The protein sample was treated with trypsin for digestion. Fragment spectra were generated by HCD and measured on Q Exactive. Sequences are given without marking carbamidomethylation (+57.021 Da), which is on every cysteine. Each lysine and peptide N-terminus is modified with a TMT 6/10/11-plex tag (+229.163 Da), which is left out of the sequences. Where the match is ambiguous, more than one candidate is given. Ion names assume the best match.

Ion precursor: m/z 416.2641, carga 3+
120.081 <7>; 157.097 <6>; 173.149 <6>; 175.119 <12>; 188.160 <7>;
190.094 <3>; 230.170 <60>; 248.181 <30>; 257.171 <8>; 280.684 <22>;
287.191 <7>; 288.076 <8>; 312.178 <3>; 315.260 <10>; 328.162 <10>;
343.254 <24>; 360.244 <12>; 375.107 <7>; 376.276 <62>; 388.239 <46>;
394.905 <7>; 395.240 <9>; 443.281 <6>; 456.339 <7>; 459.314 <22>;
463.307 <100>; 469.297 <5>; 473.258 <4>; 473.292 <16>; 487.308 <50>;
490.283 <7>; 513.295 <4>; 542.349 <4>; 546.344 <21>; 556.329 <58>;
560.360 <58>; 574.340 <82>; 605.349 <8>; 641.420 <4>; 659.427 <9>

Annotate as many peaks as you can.
376.276 = y1 +K | 463.307 = y2 +S | 560.360 = y3 +P | 280.684 = y3^2 | 287.191 = b1 +G | 388.239 = b2 +T | 487.308 = b3 +V | 574.340 = b4 +S | 542.349 = y3-H2O | 469.297 = b3-H2O | 556.329 = b4-H2O | 360.244 = a2 | 459.314 = a3 | 546.344 = a4 | 230.170 = intact tag

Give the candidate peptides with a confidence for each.
GTVSLPSK [confident]

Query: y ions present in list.
y1, y2 and y3.

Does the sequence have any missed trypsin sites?
Missed cleavages: none.

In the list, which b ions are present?
b1, b2, b3 and b4.